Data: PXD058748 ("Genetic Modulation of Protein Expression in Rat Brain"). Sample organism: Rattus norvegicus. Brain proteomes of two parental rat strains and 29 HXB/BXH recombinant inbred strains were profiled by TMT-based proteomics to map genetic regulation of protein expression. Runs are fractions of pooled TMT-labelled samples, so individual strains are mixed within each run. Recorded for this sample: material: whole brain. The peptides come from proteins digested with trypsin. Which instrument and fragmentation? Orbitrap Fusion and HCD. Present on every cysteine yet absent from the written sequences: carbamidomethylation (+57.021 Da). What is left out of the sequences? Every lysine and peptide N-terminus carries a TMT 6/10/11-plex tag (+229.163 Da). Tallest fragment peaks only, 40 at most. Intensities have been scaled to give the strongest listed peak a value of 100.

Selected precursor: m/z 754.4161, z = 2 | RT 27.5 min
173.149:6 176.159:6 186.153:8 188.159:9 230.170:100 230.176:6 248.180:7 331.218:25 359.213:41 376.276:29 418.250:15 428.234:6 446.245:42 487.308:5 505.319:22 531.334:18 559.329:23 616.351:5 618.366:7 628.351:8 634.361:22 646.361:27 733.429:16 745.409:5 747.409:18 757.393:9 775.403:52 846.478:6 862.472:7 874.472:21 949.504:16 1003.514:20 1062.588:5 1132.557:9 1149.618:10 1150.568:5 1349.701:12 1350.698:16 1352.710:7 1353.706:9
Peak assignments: [(376.276, "y1+ +K"), (505.319, "y2+ +E"), (634.361, "y3+ +E"), (733.429, "y4+ +V"), (862.472, "y5+ +E"), (949.504, "y6+ +S"), (1062.588, "y7+ +L"), (1149.618, "y8+ +S"), (359.213, "b1+ +E"), (446.245, "b2+ +S"), (559.329, "b3+ +L"), (646.361, "b4+ +S"), (775.403, "b5+ +E"), (874.472, "b6+ +V"), (1003.514, "b7+ +E"), (1132.557, "b8+ +E"), (487.308, "y2-H2O+"), (616.351, "y3-H2O+"), (428.234, "b2-H2O+"), (628.351, "b4-H2O+"), (757.393, "b5-H2O+"), (331.218, "a1+"), (418.250, "a2+"), (531.334, "a3+"), (618.366, "a4+"), (747.409, "a5+"), (846.478, "a6+"), (745.409, "precursor-H2O++"), (230.170, "tag ion")]
Putative IDs:
  ESLSEVEEK - high
Calculated mass: 1506.8183 Da | Cleavages seen: 8 of 8 | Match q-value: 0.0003 | Protein: Leucine-rich repeat flightless-interacting protein 2 (Lrrfip2, Q4V7E8) | Residues: 151-159 | Precursor neutral mass: 1506.818 Da | Residues whose order the peaks leave open: none